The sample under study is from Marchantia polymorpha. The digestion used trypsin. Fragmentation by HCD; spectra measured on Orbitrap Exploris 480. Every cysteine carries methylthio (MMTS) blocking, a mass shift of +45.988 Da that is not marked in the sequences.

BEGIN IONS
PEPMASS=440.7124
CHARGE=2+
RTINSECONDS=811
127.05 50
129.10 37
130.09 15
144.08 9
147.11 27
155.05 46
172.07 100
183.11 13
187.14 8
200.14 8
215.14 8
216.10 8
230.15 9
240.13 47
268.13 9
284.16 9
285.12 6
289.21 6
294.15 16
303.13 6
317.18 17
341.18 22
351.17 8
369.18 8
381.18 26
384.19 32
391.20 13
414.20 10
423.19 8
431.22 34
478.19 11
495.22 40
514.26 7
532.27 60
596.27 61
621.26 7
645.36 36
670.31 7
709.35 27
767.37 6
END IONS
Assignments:
y1-H2O	129.10
y1-NH3	130.09
a2	144.08
y1	147.11
b2-NH3	155.05
b2	172.07
internal-LT-CO	187.14
internal-LT	215.14
internal-TN	216.10
y2-CH4SO	230.15
b3-NH3	268.13
internal-TNS-H2O	285.12
y2	294.15
internal-TNS	303.13
y3-CH4SO	317.18
b4-NH3	369.18
y3	381.18
y4-CH4SO	431.22
y4-NH3	478.19
y4	495.22
y5-CH4SO	532.27
y5	596.27
y6-CH4SO	645.36
b7-CH4SO	670.31
y6	709.35
Peptide: GNLTNSM[Oxidation]K [0.99]
Mods: oxidation on M7
Elemental formula: C34H61N11O14S
Precursor error: -2.0 ppm
Backbone bonds with an ion: 6 of 7
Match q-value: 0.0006
Protein: Dihydrolipoyl dehydrogenase (AXG93_369s1030, A0A176VSI1)
Position in protein: 187-194
Residues the ladder does not order: G1-N2